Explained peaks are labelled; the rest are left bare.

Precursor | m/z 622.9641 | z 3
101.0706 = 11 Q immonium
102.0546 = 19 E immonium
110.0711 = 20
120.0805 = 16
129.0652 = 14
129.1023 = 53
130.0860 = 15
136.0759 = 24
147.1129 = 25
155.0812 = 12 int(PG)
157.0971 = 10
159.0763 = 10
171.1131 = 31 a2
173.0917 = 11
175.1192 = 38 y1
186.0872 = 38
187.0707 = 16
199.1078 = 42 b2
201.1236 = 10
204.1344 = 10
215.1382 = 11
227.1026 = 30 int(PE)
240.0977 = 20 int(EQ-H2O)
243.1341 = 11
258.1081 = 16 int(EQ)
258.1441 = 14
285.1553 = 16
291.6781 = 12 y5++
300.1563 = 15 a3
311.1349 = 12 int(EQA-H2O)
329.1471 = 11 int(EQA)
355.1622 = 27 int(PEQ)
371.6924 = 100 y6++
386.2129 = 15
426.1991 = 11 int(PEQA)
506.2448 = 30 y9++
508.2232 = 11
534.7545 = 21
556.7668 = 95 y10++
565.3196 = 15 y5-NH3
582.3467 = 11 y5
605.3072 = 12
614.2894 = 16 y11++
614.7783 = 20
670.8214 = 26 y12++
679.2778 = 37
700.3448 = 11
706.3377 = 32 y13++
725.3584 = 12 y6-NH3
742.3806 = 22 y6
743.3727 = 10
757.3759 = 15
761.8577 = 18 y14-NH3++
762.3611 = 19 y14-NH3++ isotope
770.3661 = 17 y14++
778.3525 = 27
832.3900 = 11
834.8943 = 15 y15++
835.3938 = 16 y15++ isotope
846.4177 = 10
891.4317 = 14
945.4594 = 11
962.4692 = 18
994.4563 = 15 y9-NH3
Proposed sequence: TPEQALDTPGDC[Carbamidomethyl]PPGRR
Reliability: firm, 99%
Competing matches: none found
Chemical formula: C76H123N25O28S | Calculated monoisotopic mass: 1865.8690 Da | Error: +0.8 ppm | Matched intensity: 57% | Residues whose order the peaks leave open: T1-P2, P9-D11, P13-R16

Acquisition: Experimental condition: run type: standard. Note that fragmentation was by HCD. Origin: chemical peptide synthesis.